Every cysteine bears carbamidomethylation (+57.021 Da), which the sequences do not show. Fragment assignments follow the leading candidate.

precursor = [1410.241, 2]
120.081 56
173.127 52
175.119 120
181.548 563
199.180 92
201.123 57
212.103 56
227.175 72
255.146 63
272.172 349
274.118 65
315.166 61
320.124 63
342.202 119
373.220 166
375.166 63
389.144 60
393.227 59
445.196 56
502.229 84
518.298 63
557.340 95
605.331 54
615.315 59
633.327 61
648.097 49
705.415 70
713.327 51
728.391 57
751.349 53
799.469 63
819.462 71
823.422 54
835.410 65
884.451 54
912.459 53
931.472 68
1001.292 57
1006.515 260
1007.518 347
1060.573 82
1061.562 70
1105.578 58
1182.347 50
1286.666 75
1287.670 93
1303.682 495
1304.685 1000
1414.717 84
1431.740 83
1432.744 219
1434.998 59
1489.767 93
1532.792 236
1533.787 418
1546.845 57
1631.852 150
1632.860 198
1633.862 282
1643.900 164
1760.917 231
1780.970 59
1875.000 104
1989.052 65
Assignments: y1 (175.119) | y2 (272.172) | y3 (373.220) | y4 (557.340) | y8 (1006.515) | y9 (1105.578) | y11 (1303.682) | y12 (1431.740) | y13 (1532.792) | y14 (1631.852) | b2 (227.175) | b3 (342.202) | b6 (633.327) | b10 (1060.573) | y2-NH3 (255.146) | y7-H2O (931.472) | y11-NH3 (1286.666) | y12-NH3 (1414.717) | b6-H2O (615.315) | b7-H2O (728.391) | a2 (199.180) | a6 (605.331) | int(LSN) (315.166) | int(DFG) (320.124) | imm F (120.081) | y11-NH3 isotope (1287.670) | y13 isotope (1533.787) | y14 isotope (1632.860) | y14 2nd isotope (1633.862)
Peptide call: LLDFGSLSNLQVTQPTVGMNFK(+56.03)TPR
Reliability: 0.90
Chemical formula: C126H203N33O38S | Matched intensity: 48% | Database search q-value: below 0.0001 | Protein match: Small ribosomal subunit protein eS17 (RPS17, P08708) | Protein positions: 108-132 | Order not fixed by the main ion series: F4-S6, L7-L10, P15-T16, G18-F21

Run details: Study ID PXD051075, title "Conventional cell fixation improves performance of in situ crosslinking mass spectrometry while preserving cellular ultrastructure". Species listed for the study: Escherichia coli and Homo sapiens. Sample conditions: strain: A549; material: cells; treatment: 4% formaldehyde fixation; dose: 1 mM labeling reagent; time: 30 min labeling; medium: Ham's F-12K with 10% FBS. For digestion, trypsin was used. Fragmentation was carried out by HCD, with Orbitrap Eclipse as the instrument.